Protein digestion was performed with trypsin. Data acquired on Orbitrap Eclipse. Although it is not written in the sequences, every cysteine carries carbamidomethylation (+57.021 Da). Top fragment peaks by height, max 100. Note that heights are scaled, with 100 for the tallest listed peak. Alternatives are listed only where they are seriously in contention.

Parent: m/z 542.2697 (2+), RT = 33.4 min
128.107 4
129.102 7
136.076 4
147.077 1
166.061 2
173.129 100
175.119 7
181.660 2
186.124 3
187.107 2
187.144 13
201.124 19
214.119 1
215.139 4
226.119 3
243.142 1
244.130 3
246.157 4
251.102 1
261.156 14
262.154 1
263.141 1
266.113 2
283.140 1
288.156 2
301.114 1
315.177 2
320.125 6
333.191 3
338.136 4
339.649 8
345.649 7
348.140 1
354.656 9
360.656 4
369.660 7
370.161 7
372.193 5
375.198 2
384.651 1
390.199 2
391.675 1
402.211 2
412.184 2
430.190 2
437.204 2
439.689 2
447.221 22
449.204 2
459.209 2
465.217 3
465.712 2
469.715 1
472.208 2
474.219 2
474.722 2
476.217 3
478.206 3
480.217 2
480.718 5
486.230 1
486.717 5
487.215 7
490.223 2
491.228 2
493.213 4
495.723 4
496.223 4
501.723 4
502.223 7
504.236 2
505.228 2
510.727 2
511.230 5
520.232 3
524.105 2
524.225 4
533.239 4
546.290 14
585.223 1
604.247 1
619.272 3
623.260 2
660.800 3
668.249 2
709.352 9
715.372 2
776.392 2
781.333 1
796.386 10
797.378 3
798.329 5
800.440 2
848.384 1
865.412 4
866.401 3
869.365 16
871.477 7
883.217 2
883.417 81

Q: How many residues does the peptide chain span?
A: Its length is 10 residues.

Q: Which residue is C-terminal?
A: Lysine, i.e. K.

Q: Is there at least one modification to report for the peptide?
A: No.

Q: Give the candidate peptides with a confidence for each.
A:
1. TVSSYVGENK	99%

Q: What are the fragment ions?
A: 261.156 y2, 390.199 y3, 447.221 y4, 546.290 y5, 709.352 y6, 796.386 y7, 883.417 y8, 201.124 b2, 288.156 b3, 129.102 y1-H2O, 244.130 y2-NH3, 430.190 y4-NH3, 865.412 y8-H2O, 173.129 a2, 187.107 int VS, 251.102 int SY, 263.141 int YV, 301.114 int GEN, 320.125 int SSY-H2O, 338.136 int SSY, 437.204 int VSSY, 449.204 int YVGE, 136.076 immonium Y

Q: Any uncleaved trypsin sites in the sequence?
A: Zero missed sites.

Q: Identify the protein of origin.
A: Probable succinyl-CoA:3-ketoacid coenzyme A transferase subunit A (scoA, P9WPW5), residues 73 to 82.